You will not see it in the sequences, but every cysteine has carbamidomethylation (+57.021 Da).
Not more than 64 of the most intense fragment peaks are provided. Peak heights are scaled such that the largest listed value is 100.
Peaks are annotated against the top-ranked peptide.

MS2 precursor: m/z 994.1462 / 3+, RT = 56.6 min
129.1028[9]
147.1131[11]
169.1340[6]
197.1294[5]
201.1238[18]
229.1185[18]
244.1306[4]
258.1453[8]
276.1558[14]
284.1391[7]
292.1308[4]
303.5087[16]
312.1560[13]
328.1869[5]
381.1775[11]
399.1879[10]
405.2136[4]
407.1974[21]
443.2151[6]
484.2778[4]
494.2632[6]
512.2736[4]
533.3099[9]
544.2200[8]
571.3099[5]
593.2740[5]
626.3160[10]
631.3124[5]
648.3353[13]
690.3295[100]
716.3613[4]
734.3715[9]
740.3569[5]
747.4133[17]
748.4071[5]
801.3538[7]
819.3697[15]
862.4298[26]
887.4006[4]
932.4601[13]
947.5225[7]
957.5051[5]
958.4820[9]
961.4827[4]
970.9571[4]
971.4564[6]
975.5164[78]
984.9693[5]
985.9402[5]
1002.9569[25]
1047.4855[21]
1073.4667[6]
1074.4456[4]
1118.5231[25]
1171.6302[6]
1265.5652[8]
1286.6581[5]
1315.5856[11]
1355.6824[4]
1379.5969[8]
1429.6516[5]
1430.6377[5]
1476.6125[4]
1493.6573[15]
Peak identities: 147.1131 is y1 +K, 276.1558 is y2 +E, 407.1974 is y3 +M, 593.2740 is y4 +W, 690.3295 is y5 +P, 819.3697 is y6 +E, 932.4601 is y7 +L, 1047.4855 is y8 +D, 1118.5231 is y9 +A, 1265.5652 is y10 +M(+15.99), 229.1185 is b2 +DI, 328.1869 is b3 +V, 443.2151 is b4 +D, 571.3099 is b5 +K, 734.3715 is b6 +Y, 862.4298 is b7 +Q, 975.5164 is b8 +I, 129.1028 is y1-H2O, 258.1453 is y2-H2O, 801.3538 is y6-H2O, 716.3613 is b6-H2O, 957.5051 is b8-H2O, 958.4820 is b8-NH3, 201.1238 is a2, 947.5225 is a8, 244.1306 is int. DK, 284.1391 is int. PW, 292.1308 is int. YQ, 405.2136 is int. YQI, 533.3099 is int. KYQI, 544.2200 is int. EPWM
Sequence: DIVDKYQIPIDSINTM(+15.99)ADLEPWMEK, 90%
Formula: C132H206N30O44S2; Precursor mass error: -2.6 ppm; Bond coverage: 17 of 24; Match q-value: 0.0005; From protein: ABC transporter substrate-binding protein (KB449_19570, A0ABT6TMN1); Precursor neutral mass: 2979.417 Da

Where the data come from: Taxon: Cohnella sp. The digesting enzyme was trypsin. Fragmentation: HCD; instrument: Q Exactive HF.